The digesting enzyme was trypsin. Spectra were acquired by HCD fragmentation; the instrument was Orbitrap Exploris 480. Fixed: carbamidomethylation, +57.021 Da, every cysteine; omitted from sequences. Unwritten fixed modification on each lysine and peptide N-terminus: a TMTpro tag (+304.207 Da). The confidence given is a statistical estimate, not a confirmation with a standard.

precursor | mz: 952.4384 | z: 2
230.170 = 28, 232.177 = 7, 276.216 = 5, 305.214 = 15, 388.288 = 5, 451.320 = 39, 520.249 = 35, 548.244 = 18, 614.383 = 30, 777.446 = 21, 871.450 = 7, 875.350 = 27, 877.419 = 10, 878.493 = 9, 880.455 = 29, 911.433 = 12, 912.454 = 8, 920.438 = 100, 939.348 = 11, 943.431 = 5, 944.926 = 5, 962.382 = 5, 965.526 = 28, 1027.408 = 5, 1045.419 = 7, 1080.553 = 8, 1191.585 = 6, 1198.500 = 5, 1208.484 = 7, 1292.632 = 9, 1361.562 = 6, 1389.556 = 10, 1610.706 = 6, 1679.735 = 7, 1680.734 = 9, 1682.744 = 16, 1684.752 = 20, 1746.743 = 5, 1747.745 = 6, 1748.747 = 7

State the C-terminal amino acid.
K, lysine.

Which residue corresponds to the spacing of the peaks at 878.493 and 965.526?
The gap equals 87.033 and corresponds to serine (S), which has a residue mass of 87.032.

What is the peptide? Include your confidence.
Y[+79.9663]M[+15.9949]EDSTYYK
Confidence: almost certain
Other contenders: none

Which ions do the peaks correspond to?
305.214 = intact tag, 451.320 = y(1), 520.249 = a(1), 548.244 = b(1), 614.383 = y(2), 777.446 = y(3), 875.350 = b(4)-CH4SO, 878.493 = y(4), 920.438 = precursor-CH4SO^2, 939.348 = b(4), 943.431 = precursor-H2O^2, 962.382 = b(5)-CH4SO, 965.526 = y(5), 1080.553 = y(6), 1191.585 = y(7)-H2O, 1292.632 = y(8)-CH4SO, 1389.556 = b(8)-CH4SO

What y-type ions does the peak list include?
y1, y2, y3, y4, y5 and y6.